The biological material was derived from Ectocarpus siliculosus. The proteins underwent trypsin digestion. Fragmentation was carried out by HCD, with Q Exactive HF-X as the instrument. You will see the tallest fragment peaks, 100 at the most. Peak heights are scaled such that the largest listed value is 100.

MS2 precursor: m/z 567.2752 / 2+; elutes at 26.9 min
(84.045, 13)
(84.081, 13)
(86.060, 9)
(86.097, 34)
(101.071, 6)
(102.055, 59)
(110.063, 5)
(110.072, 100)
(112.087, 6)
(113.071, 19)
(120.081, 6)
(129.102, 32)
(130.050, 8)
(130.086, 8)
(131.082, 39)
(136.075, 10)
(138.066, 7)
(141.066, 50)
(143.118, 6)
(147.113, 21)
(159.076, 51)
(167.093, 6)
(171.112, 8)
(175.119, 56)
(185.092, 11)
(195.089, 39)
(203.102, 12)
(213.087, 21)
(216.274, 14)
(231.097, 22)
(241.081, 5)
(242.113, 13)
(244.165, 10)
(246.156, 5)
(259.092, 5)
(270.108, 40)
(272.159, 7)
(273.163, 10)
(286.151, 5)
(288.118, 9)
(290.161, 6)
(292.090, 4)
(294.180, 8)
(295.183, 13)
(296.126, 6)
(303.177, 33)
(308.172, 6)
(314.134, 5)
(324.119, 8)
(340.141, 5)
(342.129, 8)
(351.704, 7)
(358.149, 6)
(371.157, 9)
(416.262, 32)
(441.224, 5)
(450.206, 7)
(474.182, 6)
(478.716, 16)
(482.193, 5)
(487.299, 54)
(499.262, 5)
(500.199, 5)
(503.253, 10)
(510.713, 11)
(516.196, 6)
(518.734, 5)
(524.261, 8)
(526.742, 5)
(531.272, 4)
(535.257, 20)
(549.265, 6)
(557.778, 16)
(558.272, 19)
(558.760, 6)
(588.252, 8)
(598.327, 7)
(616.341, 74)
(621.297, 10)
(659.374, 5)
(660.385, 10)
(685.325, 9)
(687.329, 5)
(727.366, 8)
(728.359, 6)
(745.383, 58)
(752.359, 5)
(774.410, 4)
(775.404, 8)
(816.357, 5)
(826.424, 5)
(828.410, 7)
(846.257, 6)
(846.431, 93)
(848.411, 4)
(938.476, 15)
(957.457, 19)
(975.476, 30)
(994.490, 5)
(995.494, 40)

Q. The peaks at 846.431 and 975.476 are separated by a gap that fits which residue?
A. The step is 129.045; glutamate (E) has residue mass 129.043 and matches it.

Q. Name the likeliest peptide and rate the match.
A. GTETEEALQR 99%

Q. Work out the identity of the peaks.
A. 175.12: y1; 303.18: y2; 416.26: y3; 487.30: y4; 616.34: y5; 745.38: y6; 846.43: y7; 975.48: y8; 159.08: b2; 288.12: b3; 286.15: y2-NH3; 598.33: y5-H2O; 728.36: y6-NH3; 957.46: y8-H2O; 141.07: b2-H2O; 270.11: b3-H2O; 371.16: b4-H2O; 500.20: b5-H2O; 131.08: a2; 558.27: precursor-H2O++; 558.76: precursor-NH3++; 203.10: int. TE-CO; 213.09: int. TE-H2O; 231.10: int. TE; 241.08: int. EE-H2O; 259.09: int. EE; 84.05: E-H2O immonium; 86.10: L/I immonium; 101.07: Q immonium; 102.06: E immonium; 112.09: R-NH3 immonium